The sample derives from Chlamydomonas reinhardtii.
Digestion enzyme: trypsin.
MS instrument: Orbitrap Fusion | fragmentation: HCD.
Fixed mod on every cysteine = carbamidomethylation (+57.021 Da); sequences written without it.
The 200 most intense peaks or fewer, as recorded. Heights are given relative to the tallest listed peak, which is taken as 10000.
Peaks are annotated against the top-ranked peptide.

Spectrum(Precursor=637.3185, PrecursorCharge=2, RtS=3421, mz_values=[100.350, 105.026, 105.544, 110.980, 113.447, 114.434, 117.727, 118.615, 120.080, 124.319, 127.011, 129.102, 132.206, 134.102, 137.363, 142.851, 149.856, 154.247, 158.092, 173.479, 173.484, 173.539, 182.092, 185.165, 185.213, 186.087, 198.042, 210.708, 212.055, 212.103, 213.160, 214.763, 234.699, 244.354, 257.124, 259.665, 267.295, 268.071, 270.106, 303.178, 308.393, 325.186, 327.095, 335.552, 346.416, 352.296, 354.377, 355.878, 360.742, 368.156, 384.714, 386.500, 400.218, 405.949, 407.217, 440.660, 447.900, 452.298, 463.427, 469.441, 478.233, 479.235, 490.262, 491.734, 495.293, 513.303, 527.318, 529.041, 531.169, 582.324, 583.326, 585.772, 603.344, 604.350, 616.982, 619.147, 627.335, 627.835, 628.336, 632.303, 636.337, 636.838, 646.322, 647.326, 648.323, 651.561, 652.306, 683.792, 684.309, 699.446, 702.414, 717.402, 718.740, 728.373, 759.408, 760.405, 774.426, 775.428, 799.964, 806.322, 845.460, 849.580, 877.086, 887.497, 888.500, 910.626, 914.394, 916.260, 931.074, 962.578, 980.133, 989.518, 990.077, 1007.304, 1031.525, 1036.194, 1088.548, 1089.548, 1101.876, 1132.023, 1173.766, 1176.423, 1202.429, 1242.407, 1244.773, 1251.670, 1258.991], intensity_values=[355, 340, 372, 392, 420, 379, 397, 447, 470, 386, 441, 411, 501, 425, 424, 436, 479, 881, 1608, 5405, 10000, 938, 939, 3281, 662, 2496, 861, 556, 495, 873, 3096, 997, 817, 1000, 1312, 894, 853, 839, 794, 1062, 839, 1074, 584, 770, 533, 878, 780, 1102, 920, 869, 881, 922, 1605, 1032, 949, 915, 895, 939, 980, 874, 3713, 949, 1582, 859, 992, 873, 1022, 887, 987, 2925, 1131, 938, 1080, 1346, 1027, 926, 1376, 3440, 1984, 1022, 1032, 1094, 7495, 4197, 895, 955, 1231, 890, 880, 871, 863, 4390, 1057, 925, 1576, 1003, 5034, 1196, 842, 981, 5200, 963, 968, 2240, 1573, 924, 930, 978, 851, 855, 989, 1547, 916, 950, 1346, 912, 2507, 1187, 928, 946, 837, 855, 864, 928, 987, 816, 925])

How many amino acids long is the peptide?
It has 13 residues.

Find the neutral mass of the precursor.
(m/z − 1.00728) × 2 = 1272.622 Da.

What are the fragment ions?
120.080 immonium F, 158.092 a2, 186.087 b2, 303.178 y2, 717.402 y6, 774.426 y7, 775.428 y7 iso1, 845.460 y8, 1031.525 y10, 1088.548 y11, 1089.548 y11 iso1

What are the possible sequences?
NAGGEAGPGFLQR
ID confidence: secure, 99%

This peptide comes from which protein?
SRP54-type proteins GTP-binding domain-containing protein (CHLRE_05g241450v5, A0A2K3DT85), residues 38 to 50.

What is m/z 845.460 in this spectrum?
The annotation at m/z 845.460 is y8, which stands for the last 8 residues (AGPGFLQR), charge 1+.